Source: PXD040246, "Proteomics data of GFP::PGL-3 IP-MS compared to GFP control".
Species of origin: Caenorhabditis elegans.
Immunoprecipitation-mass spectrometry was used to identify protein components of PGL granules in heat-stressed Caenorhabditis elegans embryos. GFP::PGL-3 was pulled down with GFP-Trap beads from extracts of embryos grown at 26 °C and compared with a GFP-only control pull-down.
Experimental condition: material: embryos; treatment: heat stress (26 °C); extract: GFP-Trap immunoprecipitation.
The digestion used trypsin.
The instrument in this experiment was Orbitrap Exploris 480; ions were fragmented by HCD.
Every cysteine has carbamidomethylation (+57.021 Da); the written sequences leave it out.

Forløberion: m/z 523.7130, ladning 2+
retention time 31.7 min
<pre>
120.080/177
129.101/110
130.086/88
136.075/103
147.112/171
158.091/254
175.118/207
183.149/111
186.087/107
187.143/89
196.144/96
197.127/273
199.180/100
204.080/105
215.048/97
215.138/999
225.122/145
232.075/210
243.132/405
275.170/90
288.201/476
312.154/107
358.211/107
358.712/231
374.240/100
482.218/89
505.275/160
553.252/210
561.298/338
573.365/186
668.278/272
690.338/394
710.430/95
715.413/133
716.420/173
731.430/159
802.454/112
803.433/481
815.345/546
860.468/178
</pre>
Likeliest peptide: ACFDAFCR [confident, 99%]
Formula: C44H63N13O13S2 | Monoisotopic mass: 1045.4110 Da | Share of listed intensity explained: 24% | Bond coverage: 5 of 7 | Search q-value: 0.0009 | Protein's organism: Caenorhabditis elegans | Neutral mass: 1045.411 Da | Residues the ladder does not order: A1-C2, F6-C7
Ion assignments: 175.118 y1, 482.218 y3, 553.252 y4, 668.278 y5, 815.345 y6, 232.075 b2, 158.091 y1-NH3, 204.080 a2, 120.080 immonium F